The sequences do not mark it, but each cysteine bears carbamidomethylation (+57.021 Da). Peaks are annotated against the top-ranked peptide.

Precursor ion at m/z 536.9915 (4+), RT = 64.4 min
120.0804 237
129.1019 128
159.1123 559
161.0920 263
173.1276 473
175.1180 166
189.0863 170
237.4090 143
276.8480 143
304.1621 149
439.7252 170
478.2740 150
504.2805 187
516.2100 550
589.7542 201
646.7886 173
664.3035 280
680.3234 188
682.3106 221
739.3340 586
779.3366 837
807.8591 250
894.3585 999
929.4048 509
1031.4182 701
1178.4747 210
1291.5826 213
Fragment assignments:
| m/z | ion |
|---|---|
| 120.0804 | F immonium |
| 161.0920 | a2 |
| 175.1180 | y1 |
| 189.0863 | b2 |
| 304.1621 | y2 |
| 504.2805 | y4 |
| 516.2100 | y8^2+ |
| 589.7542 | y9^2+ |
| 664.3035 | y5 |
| 739.3340 | y11^2+ |
| 779.3366 | y6 |
| 807.8591 | y12^2+ |
| 894.3585 | y7 |
| 929.4048 | y14^2+ |
| 1031.4182 | y8 |
| 1178.4747 | y9 |
| 1291.5826 | y10 |
Assignment: TSVNEHWLFHDDCTVER
Confidence in the match: 99%
Calculated monoisotopic mass: 2143.9382 Da | Share of listed intensity explained: 73% | Backbone bonds with an ion: 13 of 16 | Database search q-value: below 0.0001 | From protein: Reelin (RELN, P78509) | Residues: 2705-2721 | Residues whose order the peaks leave open: T1-S2, N4-E5, T14-V15

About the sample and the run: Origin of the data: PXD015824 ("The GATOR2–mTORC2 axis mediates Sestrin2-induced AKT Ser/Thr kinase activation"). Organism of origin: Homo sapiens. Sample details: strain: HepG2; material: cell lysate; extract: anti-Flag pull-down; time: 24 h after adenovirus. Digestion protease: trypsin. Peptides were fragmented with HCD and the spectra were recorded on Orbitrap Fusion.